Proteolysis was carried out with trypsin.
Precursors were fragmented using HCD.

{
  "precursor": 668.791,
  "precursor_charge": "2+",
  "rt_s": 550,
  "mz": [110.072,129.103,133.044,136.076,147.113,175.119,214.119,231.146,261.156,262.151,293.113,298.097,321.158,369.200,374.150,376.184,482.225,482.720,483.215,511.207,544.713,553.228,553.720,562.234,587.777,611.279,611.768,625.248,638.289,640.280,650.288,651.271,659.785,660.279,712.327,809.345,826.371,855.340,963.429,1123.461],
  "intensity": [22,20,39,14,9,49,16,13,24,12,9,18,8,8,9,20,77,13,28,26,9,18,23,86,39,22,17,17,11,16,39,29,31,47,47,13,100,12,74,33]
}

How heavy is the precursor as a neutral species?
With 1.00728 as the proton mass, (m/z − 1.00728) × 2 = 1335.567 Da.

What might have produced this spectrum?
GGVC(cam)HNTEGSYR
Certainty: 99%

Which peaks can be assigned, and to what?
mz,ion
110.072,imm. H
133.044,imm. C(cam)
136.076,imm. Y
175.119,y1
214.119,b3
298.097,internal C(cam)H
321.158,y2-17
374.150,b4
483.215,a5
511.207,b5
553.228,y9-18(2+)
553.720,y9-17(2+)
562.234,y9(2+)
611.279,y5
611.768,y10(2+)
625.248,b6
640.280,y11(2+)
659.785,p-18(2+)
660.279,p-17(2+)
712.327,y6
809.345,y7-17
826.371,y7
855.340,b8
963.429,y8
1123.461,y9

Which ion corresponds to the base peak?
m/z 826.371 is labelled y7, which refers to the last 7 residues (NTEGSYR), charge 1+.

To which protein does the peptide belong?
Fibrillin-1 (FBN1, P35555), residues 1126 to 1137.

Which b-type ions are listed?
b3, b4, b5, b6 and b8.

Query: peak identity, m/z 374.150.
m/z 374.150: b4, the first 4 residues (GGVC), charge 1+.